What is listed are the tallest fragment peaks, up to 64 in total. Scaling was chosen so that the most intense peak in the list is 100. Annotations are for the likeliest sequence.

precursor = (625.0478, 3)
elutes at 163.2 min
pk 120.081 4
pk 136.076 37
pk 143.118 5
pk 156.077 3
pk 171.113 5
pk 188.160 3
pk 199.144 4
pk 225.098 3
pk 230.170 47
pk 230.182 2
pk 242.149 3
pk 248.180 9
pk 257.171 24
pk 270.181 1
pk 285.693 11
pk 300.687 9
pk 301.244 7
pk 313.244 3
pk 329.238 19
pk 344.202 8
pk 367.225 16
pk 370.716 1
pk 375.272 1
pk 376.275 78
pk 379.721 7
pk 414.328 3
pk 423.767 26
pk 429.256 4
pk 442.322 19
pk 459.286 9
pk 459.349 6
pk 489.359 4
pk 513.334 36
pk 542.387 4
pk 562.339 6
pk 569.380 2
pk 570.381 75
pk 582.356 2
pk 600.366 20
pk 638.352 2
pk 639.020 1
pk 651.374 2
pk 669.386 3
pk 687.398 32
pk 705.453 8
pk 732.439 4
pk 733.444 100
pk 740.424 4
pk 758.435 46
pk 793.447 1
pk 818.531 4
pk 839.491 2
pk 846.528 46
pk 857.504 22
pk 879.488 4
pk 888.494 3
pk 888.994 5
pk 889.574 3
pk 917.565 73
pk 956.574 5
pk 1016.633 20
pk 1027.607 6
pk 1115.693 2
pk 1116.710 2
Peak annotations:
ion	m/z
immonium Y	136.076
AV-CO internal	143.118
AV internal	171.113
VV internal	199.144
SH internal	225.098
cleaved tag	230.170
IQ internal	242.149
y2++	257.171
AVV internal	270.181
y3++	300.687
a1	301.244
b1	329.238
y4++	344.202
y5-H2O++	370.716
y1	376.275
y5++	379.721
a2	414.328
y6++	429.256
b2	442.322
y2	513.334
a3	542.387
y9-NH3++	562.339
b3	570.381
y3-H2O	582.356
y3	600.366
y4-H2O	669.386
y4	687.398
a4	705.453
b4	733.444
y5-H2O	740.424
y5	758.435
a5	818.531
y6-H2O	839.491
b5	846.528
y6	857.504
a6	889.574
b6	917.565
y7	956.574
b7	1016.633
y8	1027.607
b8	1115.693
Candidate peptides:
* [+229.1629]-VIQYLAVVASSHK[+229.1629] 0.99
PTMs: a TMT 6/10/11-plex tag on the N-terminus and a TMT 6/10/11-plex tag on K13
Chemical formula: C81[13C]8H147N19[15N]2O22
Calculated monoisotopic mass: 1872.1239 Da
Error: -1.2 ppm
Bonds covered: 12 of 12
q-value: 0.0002
Observed mass: 1872.122 Da

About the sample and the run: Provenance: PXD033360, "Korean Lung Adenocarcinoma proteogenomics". In terms of species, the sample is from Homo sapiens. Conditions of this sample: material: lung tissue; clinical group: never-smoker lung adenocarcinoma without EGFR or ALK alteration; extract: tryptic peptides, high-pH reversed-phase fraction, global proteome; fraction: 13. Protease used: trypsin. The mass spectrometer used was Q Exactive, with HCD as the fragmentation method.